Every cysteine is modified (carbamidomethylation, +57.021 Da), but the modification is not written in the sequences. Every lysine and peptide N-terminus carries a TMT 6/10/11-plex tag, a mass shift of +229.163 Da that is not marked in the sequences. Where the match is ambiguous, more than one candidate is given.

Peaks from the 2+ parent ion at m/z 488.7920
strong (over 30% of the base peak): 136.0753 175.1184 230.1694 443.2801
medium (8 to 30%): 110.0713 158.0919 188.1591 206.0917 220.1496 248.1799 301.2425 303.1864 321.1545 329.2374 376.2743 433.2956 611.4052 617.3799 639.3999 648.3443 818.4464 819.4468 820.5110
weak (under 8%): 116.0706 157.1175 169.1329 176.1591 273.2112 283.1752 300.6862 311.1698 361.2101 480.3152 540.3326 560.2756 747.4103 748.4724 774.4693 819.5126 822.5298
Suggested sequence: VGGPVYR (prob. 0.99)
Modifications: only the fixed ones | Chemical formula: C42[13C]4H74N11[15N]O11 | Monoisotopic mass: 975.5705 Da | Explained intensity: 58% | Cleavages seen: 5 of 6 | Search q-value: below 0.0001 | Taxon: Mus musculus
Peak annotations:
230.1694,tag ion
136.0753,immonium Y
175.1184,y1
443.2801,b3
611.4052,a5
639.3999,b5
648.3443,y6
321.1545,y2-NH3
158.0919,y1-NH3
301.2425,a1
329.2374,b1
540.3326,b4
311.1698,internal-GGPV

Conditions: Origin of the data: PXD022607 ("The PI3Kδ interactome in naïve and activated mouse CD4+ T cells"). The sample is from Mus musculus. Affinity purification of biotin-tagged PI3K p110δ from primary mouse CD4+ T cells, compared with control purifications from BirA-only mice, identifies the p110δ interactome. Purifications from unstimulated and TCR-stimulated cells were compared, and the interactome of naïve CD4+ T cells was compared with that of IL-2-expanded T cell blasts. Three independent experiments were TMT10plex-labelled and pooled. Sample conditions: material: CD4+ T cell blasts; extract: streptavidin affinity purification; mixed: p110δ-AviTag vs control pull-down, unstimulated vs TCR-stimulated. The protein sample was treated with trypsin for digestion. Data were collected with HCD fragmentation on Q Exactive Plus.